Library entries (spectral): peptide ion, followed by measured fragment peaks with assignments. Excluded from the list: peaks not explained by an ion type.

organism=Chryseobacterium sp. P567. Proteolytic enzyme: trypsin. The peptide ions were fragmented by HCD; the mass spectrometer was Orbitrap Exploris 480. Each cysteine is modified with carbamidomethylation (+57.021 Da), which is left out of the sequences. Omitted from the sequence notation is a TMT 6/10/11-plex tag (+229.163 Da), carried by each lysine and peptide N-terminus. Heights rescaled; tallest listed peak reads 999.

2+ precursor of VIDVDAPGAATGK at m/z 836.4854
m=230.170 h=999 "whole tag"
m=771.443 h=439 "b5"
m=557.350 h=356 "b3"
m=830.492 h=295 "y7"
m=329.238 h=257 "b1"
m=901.529 h=254 "y8"
m=376.275 h=239 "y1"
m=301.243 h=181 "a1"
m=842.483 h=178 "b6"
m=442.323 h=163 "b2"
m=433.298 h=140 "y2"
m=534.346 h=108 "y3"
m=605.383 h=102 "y4"
m=656.418 h=80 "b4"
m=1016.557 h=77 "y9"
Reliability: high, 99%

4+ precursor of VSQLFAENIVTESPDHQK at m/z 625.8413
m=120.081 h=999 "immonium F"
m=657.413 h=854 "b4"
m=544.329 h=585 "b3"
m=635.335 h=420 "y9++"
m=804.481 h=335 "b5"
m=585.801 h=303 "y8++"
m=470.756 h=295 "y6++"
m=853.471 h=282 "y5"
m=427.240 h=258 "y5++"
m=329.239 h=254 "b1"
m=504.334 h=234 "y2"
m=376.276 h=225 "y1"
m=641.393 h=190 "y3"
m=875.518 h=182 "b6"
m=321.200 h=169 "y3++"
m=230.170 h=132 "whole tag"
m=200.139 h=131 "internal NI-CO"
m=940.504 h=125 "y6"
m=1170.594 h=124 "y8"
m=201.087 h=119 "internal AE"
m=1118.604 h=119 "b8"
m=1004.560 h=117 "b7"
m=629.418 h=95 "a4"
m=315.130 h=94 "internal AEN"
m=110.071 h=92 "immonium H"
m=244.093 h=85 "internal EN"
m=535.278 h=72 "y7++"
m=226.082 h=69 "internal EN-H2O"
m=228.134 h=69 "internal NI"
m=1069.547 h=67 "y7"
m=301.244 h=65 "a1"
m=526.272 h=62 "y7-H2O++"
m=416.270 h=59 "b2"
m=756.417 h=58 "y4"
m=183.113 h=57 "internal VT-H2O"
m=516.335 h=54 "a3"
m=691.878 h=53 "y10++"
m=748.898 h=52 "y11++"
m=776.486 h=52 "a5"
m=201.123 h=50 "internal VT"
m=219.113 h=49 "internal FA"
m=418.234 h=46 "y5-H2O++"
m=173.128 h=42 "internal VT-CO"
m=173.092 h=41 "internal AE-CO"
m=231.098 h=41 "internal TE"
m=191.118 h=40 "internal FA-CO"
m=378.714 h=40 "y4++"
m=526.319 h=39 "b3-H2O"
m=576.796 h=38 "y8-H2O++"
m=1269.664 h=38 "y9"
Reliability: fairly high, 90%
Also possible: VSQIFAENIVTESPDHQK, very low, 10%

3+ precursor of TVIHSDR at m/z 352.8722
m=110.071 h=999 "immonium H"
m=230.170 h=382 "whole tag"
m=430.286 h=310 "b2"
m=175.119 h=274 "y1"
m=331.216 h=239 "b1"
m=377.178 h=234 "y3"
m=514.237 h=155 "y4"
m=543.370 h=117 "b3"
m=257.622 h=92 "y4++"
m=158.092 h=81 "y1-NH3"
m=402.291 h=76 "a2"
m=112.087 h=45 "immonium R-NH3"
m=496.225 h=39 "y4-H2O"
m=412.275 h=37 "b2-H2O"
m=515.376 h=29 "a3"
Reliability: fairly high, 95%

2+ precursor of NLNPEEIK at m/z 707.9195
m=844.496 h=999 "y5"
m=571.340 h=863 "b3"
m=230.170 h=646 "whole tag"
m=344.213 h=573 "b1"
m=699.405 h=492 "parent-NH3++"
m=376.275 h=475 "y1"
m=457.297 h=411 "b2"
m=489.359 h=299 "y2"
m=926.476 h=294 "b6"
m=958.539 h=288 "y6"
m=429.302 h=217 "a2"
m=618.402 h=207 "y3"
m=543.344 h=143 "a3"
m=1071.624 h=138 "y7"
m=1039.558 h=132 "b7"
m=797.434 h=118 "b5"
m=316.218 h=115 "a1"
m=698.914 h=93 "parent-H2O++"
m=747.443 h=86 "y4"
m=898.481 h=68 "a6"
m=941.513 h=55 "y6-NH3"
m=356.145 h=53 "internal PEE"
m=826.487 h=49 "y5-H2O"
m=769.441 h=36 "a5"
m=1011.563 h=36 "a7"
m=554.310 h=35 "b3-NH3"
m=227.102 h=30 "internal PE"
m=909.455 h=30 "b6-NH3"
m=470.187 h=28 "internal NPEE"
m=600.393 h=27 "y3-H2O"
m=729.433 h=26 "y4-H2O"
m=668.390 h=24 "b4"
m=422.752 h=24 "y5++"
m=469.229 h=20 "internal PEEI"
Reliability: high, 99%